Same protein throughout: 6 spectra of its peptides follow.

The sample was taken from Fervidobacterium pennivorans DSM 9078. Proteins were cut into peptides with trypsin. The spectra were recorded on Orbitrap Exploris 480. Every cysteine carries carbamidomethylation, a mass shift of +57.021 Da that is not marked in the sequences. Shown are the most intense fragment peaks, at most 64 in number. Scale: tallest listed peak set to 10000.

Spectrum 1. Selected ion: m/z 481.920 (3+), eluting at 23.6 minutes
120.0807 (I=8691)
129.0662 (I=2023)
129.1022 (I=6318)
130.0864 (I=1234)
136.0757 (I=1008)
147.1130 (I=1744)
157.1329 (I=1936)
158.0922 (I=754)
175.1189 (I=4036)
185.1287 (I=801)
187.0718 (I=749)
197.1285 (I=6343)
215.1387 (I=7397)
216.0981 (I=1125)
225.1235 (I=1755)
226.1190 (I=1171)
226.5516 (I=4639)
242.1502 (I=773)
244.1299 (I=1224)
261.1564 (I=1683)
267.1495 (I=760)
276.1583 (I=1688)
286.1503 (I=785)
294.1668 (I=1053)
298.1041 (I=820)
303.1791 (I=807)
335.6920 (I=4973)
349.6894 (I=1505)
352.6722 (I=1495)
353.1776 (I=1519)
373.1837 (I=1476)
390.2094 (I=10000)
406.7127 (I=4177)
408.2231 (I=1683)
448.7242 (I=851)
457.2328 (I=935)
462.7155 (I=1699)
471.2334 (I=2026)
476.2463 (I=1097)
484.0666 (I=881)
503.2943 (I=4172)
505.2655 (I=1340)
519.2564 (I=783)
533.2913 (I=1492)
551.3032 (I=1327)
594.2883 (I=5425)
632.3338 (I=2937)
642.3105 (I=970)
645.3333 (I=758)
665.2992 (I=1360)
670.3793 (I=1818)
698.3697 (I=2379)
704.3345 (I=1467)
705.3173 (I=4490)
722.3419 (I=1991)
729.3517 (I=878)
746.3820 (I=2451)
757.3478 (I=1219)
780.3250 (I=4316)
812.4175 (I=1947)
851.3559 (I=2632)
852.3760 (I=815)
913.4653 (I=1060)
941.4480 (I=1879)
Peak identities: {"Imm-F": 120.0807, "y1-NH3+": 158.0922, "y1+": 175.1189, "int SQ": 216.0981, "b5-H2O++": 267.1495, "b5++": 276.1583, "y2-NH3+": 286.1503, "b2+": 294.1668, "y2+": 303.1791, "b6++": 349.6894, "y3-NH3+": 373.1837, "y3+": 390.2094, "b7++": 406.7127, "b8-NH3++": 462.7155, "b8++": 471.2334, "p-NH3+++": 476.2463, "y4+": 503.2943, "y9++": 519.2564, "b5-H2O+": 533.2913, "b5+": 551.3032, "y5+": 632.3338, "y11-NH3++": 645.3333, "a6+": 670.3793, "b6+": 698.3697, "y6-NH3+": 729.3517, "y6+": 746.3820, "b7+": 812.4175, "a8+": 913.4653, "b8+": 941.4480}
Best candidate: HRIGSFNEISQR
Confidence in the match: confident

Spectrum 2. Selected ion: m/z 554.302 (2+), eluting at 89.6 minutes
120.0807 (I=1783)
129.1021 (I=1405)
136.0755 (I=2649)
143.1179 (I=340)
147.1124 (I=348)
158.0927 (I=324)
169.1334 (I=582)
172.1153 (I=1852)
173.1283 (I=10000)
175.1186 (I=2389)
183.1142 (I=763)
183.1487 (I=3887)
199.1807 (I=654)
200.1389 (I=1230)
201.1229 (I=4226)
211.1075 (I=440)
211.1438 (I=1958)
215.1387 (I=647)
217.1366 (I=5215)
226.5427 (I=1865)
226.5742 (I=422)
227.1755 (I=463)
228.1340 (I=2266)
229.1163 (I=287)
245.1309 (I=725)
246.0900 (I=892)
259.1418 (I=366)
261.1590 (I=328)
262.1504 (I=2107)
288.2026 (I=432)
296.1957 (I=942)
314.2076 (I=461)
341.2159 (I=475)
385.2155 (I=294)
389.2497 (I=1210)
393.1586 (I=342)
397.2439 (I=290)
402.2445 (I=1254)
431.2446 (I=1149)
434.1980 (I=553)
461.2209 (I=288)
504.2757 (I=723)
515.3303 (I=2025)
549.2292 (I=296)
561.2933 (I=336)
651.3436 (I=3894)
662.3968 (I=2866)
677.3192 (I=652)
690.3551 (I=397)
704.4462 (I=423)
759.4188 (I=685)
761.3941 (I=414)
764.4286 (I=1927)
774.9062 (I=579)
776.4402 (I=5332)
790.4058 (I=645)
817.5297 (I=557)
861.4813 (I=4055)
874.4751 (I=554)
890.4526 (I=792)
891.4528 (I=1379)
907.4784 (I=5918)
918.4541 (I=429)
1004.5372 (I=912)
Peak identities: {"Imm-F": 120.0807, "y1-NH3+": 158.0927, "a2+": 173.1283, "y1+": 175.1186, "b2-H2O+": 183.1142, "b2+": 201.1229, "int LM-CO": 217.1366, "int LM": 245.1309, "int MN": 246.0900, "int FL": 261.1590, "y2+": 288.2026, "y3-NH3+": 385.2155, "int MNF": 393.1586, "y3+": 402.2445, "y4+": 515.3303, "y5+": 662.3968, "y6-NH3+": 759.4188, "y6+": 776.4402, "y7-NH3+": 890.4526, "y7+": 907.4784}
Best candidate: SLMNFLNLR
Confidence in the match: confident
Likely interfering peptide: INILSILTIKDGDSR/3 at m/z 553.32, with b2+ 228.1340, y2+ 262.1504, b3+ 341.2159, y4+ 434.1980, y5+ 549.2292, y6+ 677.3192, y7+ 790.4058, y8+ 891.4528, y9+ 1004.5372

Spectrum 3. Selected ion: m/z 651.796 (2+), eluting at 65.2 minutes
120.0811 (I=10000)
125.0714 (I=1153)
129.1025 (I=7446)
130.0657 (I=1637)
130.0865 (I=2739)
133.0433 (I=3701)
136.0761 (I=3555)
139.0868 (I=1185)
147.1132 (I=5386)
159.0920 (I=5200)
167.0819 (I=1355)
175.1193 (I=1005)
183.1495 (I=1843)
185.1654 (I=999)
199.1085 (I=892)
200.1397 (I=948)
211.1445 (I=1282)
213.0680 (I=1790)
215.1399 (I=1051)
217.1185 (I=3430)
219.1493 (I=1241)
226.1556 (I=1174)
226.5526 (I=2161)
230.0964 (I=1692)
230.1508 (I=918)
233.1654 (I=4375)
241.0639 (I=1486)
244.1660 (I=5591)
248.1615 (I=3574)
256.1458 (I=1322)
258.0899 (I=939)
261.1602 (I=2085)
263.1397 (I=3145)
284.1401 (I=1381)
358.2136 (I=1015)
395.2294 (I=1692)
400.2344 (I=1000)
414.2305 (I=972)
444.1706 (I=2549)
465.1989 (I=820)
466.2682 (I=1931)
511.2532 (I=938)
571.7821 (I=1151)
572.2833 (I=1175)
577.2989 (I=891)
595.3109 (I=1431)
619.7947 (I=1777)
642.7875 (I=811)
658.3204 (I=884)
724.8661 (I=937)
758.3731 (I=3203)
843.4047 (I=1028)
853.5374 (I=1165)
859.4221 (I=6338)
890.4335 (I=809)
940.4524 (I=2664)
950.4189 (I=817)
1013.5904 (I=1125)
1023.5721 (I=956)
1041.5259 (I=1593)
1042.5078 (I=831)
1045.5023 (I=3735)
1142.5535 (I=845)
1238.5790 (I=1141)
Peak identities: {"Imm-F": 120.0811, "y1-H2O+": 129.1025, "y1-NH3+": 130.0865, "a1+": 133.0433, "Imm-Y": 136.0761, "y1+": 147.1132, "Imm-W": 159.0920, "a2+": 230.0964, "y2-H2O+": 230.1508, "y2+": 248.1615, "int PW-CO": 256.1458, "b2+": 258.0899, "int PW": 284.1401, "y3+": 395.2294, "b3+": 444.1706, "int TYEA": 465.1989, "y4+": 466.2682, "y9++": 571.7821, "y9++ isotope": 572.2833, "y5-H2O+": 577.2989, "y5+": 595.3109, "p-H2O++": 642.7875, "y6+": 758.3731, "y7+": 859.4221, "y8+": 1045.5023, "y9+": 1142.5535}
Best candidate: CPWTYEAFTK
Confidence in the match: confident

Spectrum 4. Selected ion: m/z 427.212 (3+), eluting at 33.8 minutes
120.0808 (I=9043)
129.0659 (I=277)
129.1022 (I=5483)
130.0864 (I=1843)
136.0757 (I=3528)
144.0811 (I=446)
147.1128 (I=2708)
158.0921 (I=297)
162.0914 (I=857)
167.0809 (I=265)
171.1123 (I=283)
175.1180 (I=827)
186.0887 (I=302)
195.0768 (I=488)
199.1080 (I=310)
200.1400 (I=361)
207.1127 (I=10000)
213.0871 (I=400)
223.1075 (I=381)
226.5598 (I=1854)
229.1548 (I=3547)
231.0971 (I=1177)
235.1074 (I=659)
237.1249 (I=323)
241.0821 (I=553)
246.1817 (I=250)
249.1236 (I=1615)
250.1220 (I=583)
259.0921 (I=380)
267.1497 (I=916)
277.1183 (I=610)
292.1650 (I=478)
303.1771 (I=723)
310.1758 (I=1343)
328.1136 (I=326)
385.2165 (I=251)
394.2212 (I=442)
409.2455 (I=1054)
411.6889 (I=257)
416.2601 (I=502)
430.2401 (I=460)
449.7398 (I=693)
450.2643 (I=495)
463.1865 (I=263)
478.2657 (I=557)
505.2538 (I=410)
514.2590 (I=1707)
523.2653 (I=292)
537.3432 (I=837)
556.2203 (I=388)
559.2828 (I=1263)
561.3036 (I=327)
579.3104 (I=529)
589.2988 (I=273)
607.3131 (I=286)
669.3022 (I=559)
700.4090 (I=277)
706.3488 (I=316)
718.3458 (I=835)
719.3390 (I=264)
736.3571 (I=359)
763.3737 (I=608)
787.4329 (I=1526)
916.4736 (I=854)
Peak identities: {"Imm-F": 120.0808, "y1-H2O+": 129.1022, "y1-NH3+": 130.0864, "Imm-Y": 136.0757, "y1+": 147.1128, "a2+": 207.1127, "int EE-CO": 231.0971, "b2+": 235.1074, "int EE-H2O": 241.0821, "int FE-CO": 249.1236, "int EE": 259.0921, "int FE": 277.1183, "y2-H2O+": 292.1650, "y2+": 310.1758, "y6-H2O++": 385.2165, "y6++": 394.2212, "y3+": 409.2455, "y7-H2O++": 449.7398, "int SYKV": 478.2657, "y8-H2O++": 514.2590, "y8++": 523.2653, "y4+": 537.3432, "y5+": 700.4090, "y6+": 787.4329, "y7+": 916.4736}
Best candidate: SFEESYKVYK
Confidence in the match: confident

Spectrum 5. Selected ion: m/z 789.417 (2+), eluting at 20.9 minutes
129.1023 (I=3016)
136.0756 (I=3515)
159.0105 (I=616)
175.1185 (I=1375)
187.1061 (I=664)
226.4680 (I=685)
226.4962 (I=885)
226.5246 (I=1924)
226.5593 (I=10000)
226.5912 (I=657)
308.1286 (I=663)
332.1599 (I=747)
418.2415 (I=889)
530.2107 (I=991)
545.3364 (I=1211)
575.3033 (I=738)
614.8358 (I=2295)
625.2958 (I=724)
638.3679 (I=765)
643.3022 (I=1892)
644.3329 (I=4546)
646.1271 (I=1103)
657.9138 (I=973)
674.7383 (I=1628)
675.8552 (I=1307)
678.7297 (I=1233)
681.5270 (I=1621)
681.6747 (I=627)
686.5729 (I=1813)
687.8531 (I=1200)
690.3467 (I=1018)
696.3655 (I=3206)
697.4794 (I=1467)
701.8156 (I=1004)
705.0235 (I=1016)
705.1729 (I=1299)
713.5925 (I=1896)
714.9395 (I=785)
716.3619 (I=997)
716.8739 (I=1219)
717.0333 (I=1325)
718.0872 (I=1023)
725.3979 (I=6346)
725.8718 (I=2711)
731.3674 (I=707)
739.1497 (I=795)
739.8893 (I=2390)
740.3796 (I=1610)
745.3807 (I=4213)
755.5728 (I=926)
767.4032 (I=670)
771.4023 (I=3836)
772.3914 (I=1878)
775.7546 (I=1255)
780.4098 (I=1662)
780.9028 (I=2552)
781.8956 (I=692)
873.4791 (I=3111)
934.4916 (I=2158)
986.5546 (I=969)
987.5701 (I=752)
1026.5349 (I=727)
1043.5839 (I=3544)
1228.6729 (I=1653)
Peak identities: {"y1-H2O+": 129.1023, "Imm-Y": 136.0756, "b2+": 187.1061, "b3-H2O+": 332.1599, "y3+": 418.2415, "y11++": 614.8358, "y5+": 644.3329, "y12-NH3++": 687.8531, "y12++": 696.3655, "b13++": 716.3619, "y13-NH3++": 731.3674, "y13++": 739.8893, "y6+": 745.3807, "p-H2O++": 780.4098, "p-NH3++": 780.9028, "y7+": 873.4791, "b9+": 934.4916, "y8+": 986.5546, "y9+": 1043.5839, "y11+": 1228.6729}
Best candidate: VSYGQGLKTPERDK
Confidence in the match: confident

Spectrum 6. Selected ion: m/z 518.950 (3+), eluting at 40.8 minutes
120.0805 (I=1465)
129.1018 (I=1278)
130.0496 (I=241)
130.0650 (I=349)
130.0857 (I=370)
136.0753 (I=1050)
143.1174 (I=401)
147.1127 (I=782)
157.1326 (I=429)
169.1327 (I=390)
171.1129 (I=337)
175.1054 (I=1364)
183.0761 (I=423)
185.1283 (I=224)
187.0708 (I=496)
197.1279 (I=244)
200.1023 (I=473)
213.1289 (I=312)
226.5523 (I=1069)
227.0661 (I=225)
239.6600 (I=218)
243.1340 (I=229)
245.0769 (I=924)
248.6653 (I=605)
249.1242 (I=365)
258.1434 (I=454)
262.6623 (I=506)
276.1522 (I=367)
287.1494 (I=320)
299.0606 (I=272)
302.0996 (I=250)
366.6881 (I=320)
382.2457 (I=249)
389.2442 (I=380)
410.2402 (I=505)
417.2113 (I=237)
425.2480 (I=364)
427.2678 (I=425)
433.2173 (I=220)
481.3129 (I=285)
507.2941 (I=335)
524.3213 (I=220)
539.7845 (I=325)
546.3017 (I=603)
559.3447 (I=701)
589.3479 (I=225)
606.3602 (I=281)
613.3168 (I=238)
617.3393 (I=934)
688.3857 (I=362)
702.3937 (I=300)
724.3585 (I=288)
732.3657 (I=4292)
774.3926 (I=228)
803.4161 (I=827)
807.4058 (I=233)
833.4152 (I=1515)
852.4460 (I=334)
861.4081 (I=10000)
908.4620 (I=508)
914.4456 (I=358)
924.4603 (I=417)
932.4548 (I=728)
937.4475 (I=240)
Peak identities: {"b2-H2O++": 120.0805, "y1-H2O+": 129.1018, "y1-NH3+": 130.0857, "y1+": 147.1127, "y2-H2O+": 258.1434, "b5++": 262.6623, "y2+": 276.1522, "int DEG": 302.0996, "y3+": 389.2442, "b4-NH3+": 410.2402, "b4+": 427.2678, "b5-NH3+": 507.2941, "b5+": 524.3213, "y5+": 559.3447, "b6-NH3+": 606.3602, "y6+": 688.3857, "y7+": 803.4161, "y8-H2O+": 914.4456, "y8+": 932.4548}
Best candidate: QKAVPVEDEGLLEK
Confidence in the match: probable

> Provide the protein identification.
Flavin-dependent thymidylate synthase (thyX, H9UE68).

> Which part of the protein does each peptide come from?
VSYGQGLKTPERDK (47-60), HRIGSFNEISQR (97-108), QKAVPVEDEGLLEK (132-145), SFEESYKVYK (153-162), SLMNFLNLR (194-202), CPWTYEAFTK (226-235).

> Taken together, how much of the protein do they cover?
Coverage = 69/245 residues = 28%.